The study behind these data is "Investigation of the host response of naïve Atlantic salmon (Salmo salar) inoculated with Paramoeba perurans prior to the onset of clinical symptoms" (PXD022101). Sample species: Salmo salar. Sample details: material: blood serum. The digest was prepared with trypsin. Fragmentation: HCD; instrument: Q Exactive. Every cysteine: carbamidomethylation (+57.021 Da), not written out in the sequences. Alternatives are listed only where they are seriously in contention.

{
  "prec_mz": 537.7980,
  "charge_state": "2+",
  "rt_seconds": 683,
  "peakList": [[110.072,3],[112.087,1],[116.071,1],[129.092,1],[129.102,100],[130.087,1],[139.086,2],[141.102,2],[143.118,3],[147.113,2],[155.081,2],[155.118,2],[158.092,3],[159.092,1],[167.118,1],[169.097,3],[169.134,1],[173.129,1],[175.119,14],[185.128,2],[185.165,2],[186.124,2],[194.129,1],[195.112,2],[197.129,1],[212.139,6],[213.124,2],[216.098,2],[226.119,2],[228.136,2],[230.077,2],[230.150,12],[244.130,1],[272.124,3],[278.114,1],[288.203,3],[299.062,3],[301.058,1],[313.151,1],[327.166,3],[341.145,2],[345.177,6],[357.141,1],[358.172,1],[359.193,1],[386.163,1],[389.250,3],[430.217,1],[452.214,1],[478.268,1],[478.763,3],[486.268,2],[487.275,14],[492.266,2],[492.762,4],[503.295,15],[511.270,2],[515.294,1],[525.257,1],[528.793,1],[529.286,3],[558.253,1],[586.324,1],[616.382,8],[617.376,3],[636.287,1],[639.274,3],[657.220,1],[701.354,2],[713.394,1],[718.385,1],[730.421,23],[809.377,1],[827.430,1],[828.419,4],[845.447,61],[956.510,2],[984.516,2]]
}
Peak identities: 112.087 R-NH3 immonium | 158.092 y1-NH3 | 175.119 y1 | 212.139 b2-H2O | 213.124 b2-NH3 | 216.098 NT internal | 228.136 NI internal | 230.077 DN internal | 230.150 b2 | 244.130 KD internal | 288.203 y2 | 327.166 b3-H2O | 345.177 b3 | 358.172 KDN internal | 389.250 y3 | 478.268 y8-H2O^2 | 478.763 y8-NH3^2 | 486.268 y4-NH3 | 487.275 y8^2 | 503.295 y4 | 528.793 p-H2O^2 | 529.286 p-NH3^2 | 616.382 y5 | 713.394 y6-NH3 | 730.421 y6 | 827.430 y7-H2O | 828.419 y7-NH3 | 845.447 y7 | 956.510 y8-NH3
Proposed sequence: TKDNINTLR (very high, 99%)
Molecular formula: C44H79N15O16
Precursor neutral mass: 1073.581 Da